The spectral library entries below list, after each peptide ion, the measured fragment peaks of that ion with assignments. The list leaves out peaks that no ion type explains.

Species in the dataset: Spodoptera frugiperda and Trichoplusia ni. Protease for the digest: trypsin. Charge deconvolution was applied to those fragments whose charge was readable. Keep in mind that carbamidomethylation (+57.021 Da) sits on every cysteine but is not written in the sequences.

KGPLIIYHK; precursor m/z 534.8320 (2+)
```
129.10|33% (y1-H2O)
130.09|7% (y1-NH3)
136.08|5% (immonium Y)
147.11|18% (y1)
155.08|3% (int(GP))
183.15|4% (int(PL-CO))
186.12|4% (b2)
211.14|6% (int(PL))
266.16|9% (y2-H2O)
268.17|3% (int(GPL))
284.17|16% (y2)
301.13|4% (int(YH))
324.23|3% (int(PLI))
381.25|4% (int(GPLI))
396.26|2% (b4)
414.21|3% (int(IYH))
447.24|13% (y3)
509.35|5% (b5)
525.83|18% (precursor-H2O^2)
542.31|2% (y4-H2O)
560.32|13% (y4)
622.43|9% (b6)
673.41|15% (y5)
768.47|3% (b7-NH3)
785.49|33% (b7)
883.54|33% (y7)
894.56|5% (a8)
922.55|31% (b8)
940.56|82% (y8)
1068.66|100% (precursor)
```
How sure: 99%

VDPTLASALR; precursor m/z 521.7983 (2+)
```
171.11|8% (int(PT-CO))
175.12|3% (y1)
181.10|5% (int(PT-H2O))
187.11|7% (a2)
199.11|11% (int(PT))
215.10|7% (b2)
288.20|2% (y2)
294.18|5% (int(PTL-H2O))
296.12|2% (int(DPT-H2O))
312.19|3% (int(PTL))
314.13|2% (int(DPT))
357.22|1% (y7-H2O^2)
359.24|2% (y3)
395.19|1% (b4-H2O)
446.27|14% (y4)
517.31|35% (y5)
630.39|42% (y6)
713.43|2% (y7-H2O)
731.44|36% (y7)
810.49|6% (y8-H2O)
811.48|1% (y8-NH3)
828.49|100% (y8)
943.52|7% (y9)
```
How sure: 99%